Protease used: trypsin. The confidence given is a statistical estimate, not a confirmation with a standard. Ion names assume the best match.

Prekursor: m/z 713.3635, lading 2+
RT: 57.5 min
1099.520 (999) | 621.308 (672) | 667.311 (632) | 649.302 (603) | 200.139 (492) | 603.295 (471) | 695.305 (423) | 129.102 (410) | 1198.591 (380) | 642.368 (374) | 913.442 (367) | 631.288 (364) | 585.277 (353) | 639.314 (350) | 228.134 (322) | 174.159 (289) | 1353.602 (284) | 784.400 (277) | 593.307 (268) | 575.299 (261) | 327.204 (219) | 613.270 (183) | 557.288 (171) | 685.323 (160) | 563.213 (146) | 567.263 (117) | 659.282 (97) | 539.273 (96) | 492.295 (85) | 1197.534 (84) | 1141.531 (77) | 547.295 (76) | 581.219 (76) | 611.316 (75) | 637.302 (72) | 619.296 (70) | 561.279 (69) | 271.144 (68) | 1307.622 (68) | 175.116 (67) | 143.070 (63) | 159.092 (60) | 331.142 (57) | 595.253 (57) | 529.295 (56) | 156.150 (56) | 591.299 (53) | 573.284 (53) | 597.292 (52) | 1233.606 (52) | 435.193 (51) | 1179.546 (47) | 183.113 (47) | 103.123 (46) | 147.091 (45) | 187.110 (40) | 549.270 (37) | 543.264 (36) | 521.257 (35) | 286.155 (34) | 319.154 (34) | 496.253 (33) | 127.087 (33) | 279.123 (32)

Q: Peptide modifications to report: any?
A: No, nothing to report.

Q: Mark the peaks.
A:
- y_4, 492.295
- y_6, 784.400
- y_7, 913.442
- y_8, 1099.520
- y_9, 1198.591
- b_2, 228.134
- b_3, 327.204
- b_4-NH3, 496.253
- b_10-H2O, 1233.606
- a_2, 200.139
- imm(W), 159.092

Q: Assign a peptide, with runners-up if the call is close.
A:
- NLVWEYEAFVR, 99%

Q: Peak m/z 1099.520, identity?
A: The peak at m/z 1099.520 comes from y_8, that is, the last 8 residues (WEYEAFVR), charge 1+.

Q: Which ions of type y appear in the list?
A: y4, y6, y7, y8 and y9.

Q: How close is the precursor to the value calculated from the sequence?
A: The mass error is +2.5 ppm, as the calculated m/z is 713.3617.